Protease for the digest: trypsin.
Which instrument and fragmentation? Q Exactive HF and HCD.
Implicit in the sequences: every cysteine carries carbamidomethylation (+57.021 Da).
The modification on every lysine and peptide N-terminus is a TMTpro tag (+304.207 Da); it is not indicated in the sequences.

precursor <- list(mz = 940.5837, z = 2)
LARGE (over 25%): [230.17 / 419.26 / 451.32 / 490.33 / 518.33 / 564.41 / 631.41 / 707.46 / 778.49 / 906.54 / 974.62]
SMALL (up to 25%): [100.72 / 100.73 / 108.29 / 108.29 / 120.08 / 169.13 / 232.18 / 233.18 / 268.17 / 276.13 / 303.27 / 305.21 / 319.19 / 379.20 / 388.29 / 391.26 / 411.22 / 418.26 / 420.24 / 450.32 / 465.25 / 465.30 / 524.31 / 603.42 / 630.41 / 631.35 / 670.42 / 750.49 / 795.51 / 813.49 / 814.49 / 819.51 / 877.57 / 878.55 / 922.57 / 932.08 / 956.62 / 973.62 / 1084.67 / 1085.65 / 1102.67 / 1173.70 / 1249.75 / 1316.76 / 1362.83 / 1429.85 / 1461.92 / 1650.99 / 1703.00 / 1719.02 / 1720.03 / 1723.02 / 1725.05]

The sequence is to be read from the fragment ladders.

Precursor m/z 940.5837, charge 2+, neutral mass 1879.153 Da.

The y ladder begins at 19.018 (water plus a proton) and is read from the C-terminus:
y1 451.32: +432.30 = K(+304.21)
y2 564.41: +113.09 = L/I
y3 707.46: +143.05 = E(+14.02)
y5 877.57: +170.11 = a gap that may be A + V, or G + L/I (this step gives no order)
y6 974.62: +97.05 = P
y8 1249.75: +275.13 = a gap that may be F + Q (this step gives no order)
y9 1362.83: +113.08 = L/I
y10 1461.92: +99.09 = V
Remaining mass between the last y ion and MH+: 418.24 = N with the terminal +304.21

b series from the N-terminal end, starting value H+ (1.007):
b1 419.26: +418.25 = N with the terminal +304.21
b2 518.33: +99.07 = V
b3 631.41: +113.08 = L/I
b4 778.49: +147.08 = F
b5 906.54: +128.05 = Q
b7 1102.67: +196.13 = a gap that may be P + V (this step gives no order)
b8 1173.70: +71.03 = A
b9 1316.76: +143.06 = E(+14.02)
b10 1429.85: +113.09 = L/I
Step from the last b ion to MH+ less water: 432.30 = K(+304.21)

Given the precursor mass, the b ion at 1102.67 and the y ion at 877.57 break bonds that are 99.07 apart: V

Peptide match NVIFQPVAE(me)LK; calc. mass 1879.143 Da. These steps cannot tell L from I.

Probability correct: 0.90
Identified fragments: y(1) (451.32), y(2) (564.41), y(3) (707.46), y(5) (877.57), y(6) (974.62), y(8) (1249.75), y(9) (1362.83), y(10) (1461.92), b(1) (419.26), b(2) (518.33), b(3) (631.41), b(4) (778.49), b(5) (906.54), b(7) (1102.67), b(8) (1173.70), b(9) (1316.76), b(10) (1429.85), y(6)-H2O (956.62), y(7)-H2O (1084.67), y(7)-NH3 (1085.65), a(1) (391.26), a(2) (490.33), a(3) (603.42), a(4) (750.49), a(5) (878.55), precursor-NH3(2+) (932.08), int(PVA) (268.17), int(FQ) (276.13), int(PVAE(me)) (411.22), int(PVAE(me)L) (524.31), imm(F) (120.08), intact tag (305.21)